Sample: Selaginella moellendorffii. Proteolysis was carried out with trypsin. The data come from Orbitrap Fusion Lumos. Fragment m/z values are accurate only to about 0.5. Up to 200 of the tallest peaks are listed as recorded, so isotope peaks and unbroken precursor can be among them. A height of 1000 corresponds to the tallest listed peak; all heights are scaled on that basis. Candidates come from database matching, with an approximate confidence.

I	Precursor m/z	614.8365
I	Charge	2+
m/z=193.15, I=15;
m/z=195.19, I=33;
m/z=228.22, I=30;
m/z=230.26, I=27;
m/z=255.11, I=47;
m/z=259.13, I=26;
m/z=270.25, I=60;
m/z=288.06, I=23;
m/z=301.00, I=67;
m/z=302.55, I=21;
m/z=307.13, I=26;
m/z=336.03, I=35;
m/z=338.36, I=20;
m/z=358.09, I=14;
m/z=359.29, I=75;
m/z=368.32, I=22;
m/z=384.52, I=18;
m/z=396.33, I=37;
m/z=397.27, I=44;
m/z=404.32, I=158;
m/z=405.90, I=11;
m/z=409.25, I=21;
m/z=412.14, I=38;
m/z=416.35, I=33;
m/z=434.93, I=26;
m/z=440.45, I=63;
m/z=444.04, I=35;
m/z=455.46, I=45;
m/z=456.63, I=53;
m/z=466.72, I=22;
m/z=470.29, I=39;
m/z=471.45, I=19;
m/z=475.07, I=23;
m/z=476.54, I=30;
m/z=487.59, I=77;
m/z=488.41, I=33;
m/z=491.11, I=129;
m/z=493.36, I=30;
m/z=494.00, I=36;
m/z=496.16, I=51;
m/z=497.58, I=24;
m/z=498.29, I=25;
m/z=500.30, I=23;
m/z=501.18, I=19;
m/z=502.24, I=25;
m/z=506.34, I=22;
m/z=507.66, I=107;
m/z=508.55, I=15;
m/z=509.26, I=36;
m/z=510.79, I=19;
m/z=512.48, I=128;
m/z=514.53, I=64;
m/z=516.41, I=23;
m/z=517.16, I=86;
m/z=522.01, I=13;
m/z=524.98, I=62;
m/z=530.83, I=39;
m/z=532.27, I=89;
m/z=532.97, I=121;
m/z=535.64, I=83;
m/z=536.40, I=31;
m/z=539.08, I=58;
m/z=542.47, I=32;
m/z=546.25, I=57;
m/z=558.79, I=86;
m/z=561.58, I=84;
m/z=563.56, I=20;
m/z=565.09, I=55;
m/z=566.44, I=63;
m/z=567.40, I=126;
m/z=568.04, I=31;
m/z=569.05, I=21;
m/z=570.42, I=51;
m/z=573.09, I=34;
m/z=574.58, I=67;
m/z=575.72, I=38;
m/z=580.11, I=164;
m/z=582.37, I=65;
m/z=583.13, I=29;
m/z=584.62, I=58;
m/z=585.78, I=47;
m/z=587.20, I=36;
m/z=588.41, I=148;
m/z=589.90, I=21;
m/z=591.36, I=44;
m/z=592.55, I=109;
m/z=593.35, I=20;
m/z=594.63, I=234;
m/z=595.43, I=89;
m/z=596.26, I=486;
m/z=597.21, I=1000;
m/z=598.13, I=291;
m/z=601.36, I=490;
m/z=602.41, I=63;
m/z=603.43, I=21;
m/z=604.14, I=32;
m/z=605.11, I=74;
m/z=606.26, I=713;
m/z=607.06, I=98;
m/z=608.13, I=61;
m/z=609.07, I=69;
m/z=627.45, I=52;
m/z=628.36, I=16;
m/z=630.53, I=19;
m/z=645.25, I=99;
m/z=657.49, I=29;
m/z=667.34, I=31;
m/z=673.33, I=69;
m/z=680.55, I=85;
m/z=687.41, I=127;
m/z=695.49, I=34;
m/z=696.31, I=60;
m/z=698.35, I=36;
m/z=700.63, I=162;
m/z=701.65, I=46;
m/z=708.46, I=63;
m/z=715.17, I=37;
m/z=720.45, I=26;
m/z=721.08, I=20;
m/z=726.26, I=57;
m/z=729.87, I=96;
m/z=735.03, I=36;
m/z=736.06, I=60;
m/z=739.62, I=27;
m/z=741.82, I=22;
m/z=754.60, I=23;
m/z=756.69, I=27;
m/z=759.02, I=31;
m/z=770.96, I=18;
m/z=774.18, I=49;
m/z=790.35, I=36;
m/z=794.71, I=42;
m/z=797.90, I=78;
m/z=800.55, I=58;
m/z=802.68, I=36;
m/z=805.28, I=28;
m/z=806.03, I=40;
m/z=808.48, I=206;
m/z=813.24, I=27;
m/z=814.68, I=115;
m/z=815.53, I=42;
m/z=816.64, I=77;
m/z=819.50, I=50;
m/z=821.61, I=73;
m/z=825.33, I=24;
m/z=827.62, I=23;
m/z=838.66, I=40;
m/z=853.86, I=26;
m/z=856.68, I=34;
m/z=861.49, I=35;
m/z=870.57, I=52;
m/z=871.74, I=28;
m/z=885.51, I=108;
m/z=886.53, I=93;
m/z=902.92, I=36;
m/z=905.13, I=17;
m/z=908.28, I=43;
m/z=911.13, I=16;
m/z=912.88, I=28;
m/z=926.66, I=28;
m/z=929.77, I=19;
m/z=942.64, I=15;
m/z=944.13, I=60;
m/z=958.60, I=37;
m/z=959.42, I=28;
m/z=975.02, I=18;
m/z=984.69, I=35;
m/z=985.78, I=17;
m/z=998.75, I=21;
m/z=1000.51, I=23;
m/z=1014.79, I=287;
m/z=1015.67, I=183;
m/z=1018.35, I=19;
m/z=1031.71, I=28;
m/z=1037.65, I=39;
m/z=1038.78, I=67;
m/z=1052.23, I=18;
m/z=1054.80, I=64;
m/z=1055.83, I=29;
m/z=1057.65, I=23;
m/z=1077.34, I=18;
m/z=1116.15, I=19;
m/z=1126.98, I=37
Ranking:
* ITEANVNQALR (prob. 99%)
Modified residues: none; Formula: C51H89N17O18; Theoretical neutral mass: 1227.6571 Da; Precursor mass error: +1.1 ppm; Explained intensity: 22%; Bond coverage: 9 of 10
Peak identities: 606.26 parent-H2O 2+, 601.36 y5, 1014.79 y9, 1015.67 y9 iso1, 700.63 y6, 512.48 b5-NH3, 814.68 y7, 885.51 y8, 558.79 y10 2+, 487.59 y4, 1054.80 b10, 602.41 y5 iso1, 870.57 b8, 701.65 y6 iso1, 815.53 y7 iso1, 488.41 y4 iso1, 1055.83 b10 iso1, 871.74 b8 iso1